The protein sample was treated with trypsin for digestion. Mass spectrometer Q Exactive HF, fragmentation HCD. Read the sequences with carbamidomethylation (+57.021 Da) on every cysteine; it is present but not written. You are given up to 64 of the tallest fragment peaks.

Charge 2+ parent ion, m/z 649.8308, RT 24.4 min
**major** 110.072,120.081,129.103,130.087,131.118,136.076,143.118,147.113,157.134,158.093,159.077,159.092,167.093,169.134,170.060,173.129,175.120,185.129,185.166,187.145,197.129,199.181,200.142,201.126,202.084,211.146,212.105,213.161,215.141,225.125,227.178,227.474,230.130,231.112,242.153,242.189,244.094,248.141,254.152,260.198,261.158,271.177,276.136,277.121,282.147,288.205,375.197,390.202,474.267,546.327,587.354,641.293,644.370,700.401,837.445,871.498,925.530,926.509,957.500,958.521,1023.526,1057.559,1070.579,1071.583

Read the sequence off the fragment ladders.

The precursor sits at m/z 649.8308 with charge 2+, so the neutral mass is 1297.647 Da.

Here is the y series, read from the C-terminus and starting from water plus a proton (19.018):
y1 147.113: +128.095 = K
y2 261.158: +114.045 = N
y3 375.197: +114.039 = N
y4 474.267: +99.070 = V
y5 587.354: +113.087 = L/I
y7 837.445: +250.091 = a gap (could be S + Y, in either order)
y8 1023.526: +186.081 = W
Step from the last y ion to MH+: 275.13 = a gap (could be F + Q, or K + M(+15.99), in either order)

From these steps alone: {275.13}W{250.091}LVNNK. L stands for leucine or isoleucine, which have the same mass.

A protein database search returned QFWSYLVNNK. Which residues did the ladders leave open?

Gap 275.13 -> QF (275.127)
Gap 250.091 -> SY (250.095)
Its calculated mass is 1297.646 Da, and the precursor gives 1297.647.

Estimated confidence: secure
Matched peaks: immonium F 120.08, y1-H2O 129.10, y1-NH3 130.09, immonium Y 136.08, y1 147.11, immonium W 159.09, a2 248.14, y2 261.16, b2 276.14, y3 375.20, y4 474.27, y5 587.35, y7 837.45, y8 1023.53